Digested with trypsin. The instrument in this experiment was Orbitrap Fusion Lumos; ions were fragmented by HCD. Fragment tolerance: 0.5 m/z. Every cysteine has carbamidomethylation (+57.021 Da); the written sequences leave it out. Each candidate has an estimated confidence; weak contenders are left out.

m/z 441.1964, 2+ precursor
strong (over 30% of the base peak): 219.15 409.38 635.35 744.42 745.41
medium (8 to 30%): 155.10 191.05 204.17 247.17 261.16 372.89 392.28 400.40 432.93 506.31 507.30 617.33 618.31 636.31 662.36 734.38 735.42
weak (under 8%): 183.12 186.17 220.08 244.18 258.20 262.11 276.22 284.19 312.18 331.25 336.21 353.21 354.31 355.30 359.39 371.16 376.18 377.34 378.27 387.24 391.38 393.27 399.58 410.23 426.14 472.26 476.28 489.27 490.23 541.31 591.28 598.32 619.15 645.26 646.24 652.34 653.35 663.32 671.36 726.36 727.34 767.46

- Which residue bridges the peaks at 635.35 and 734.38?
  Taking the difference yields 99.03, in agreement with valine (V), residue mass 99.07.

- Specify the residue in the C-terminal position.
  Lysine [K].

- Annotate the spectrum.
  186.17 is y2-H2O, 204.17 is y2, 219.15 is a2, 244.18 is y3-NH3, 247.17 is b2, 261.16 is y3, 376.18 is b3, 392.28 is y4, 393.27 is y4 M+1, 472.26 is b4-H2O, 489.27 is y5-NH3, 506.31 is y5, 507.30 is y5 M+1, 617.33 is y6-H2O, 635.35 is y6, 636.31 is y6 M+1, 734.38 is y7

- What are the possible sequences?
  M(+15.99)VENMGGK (confident)

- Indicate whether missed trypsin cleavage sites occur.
  None present.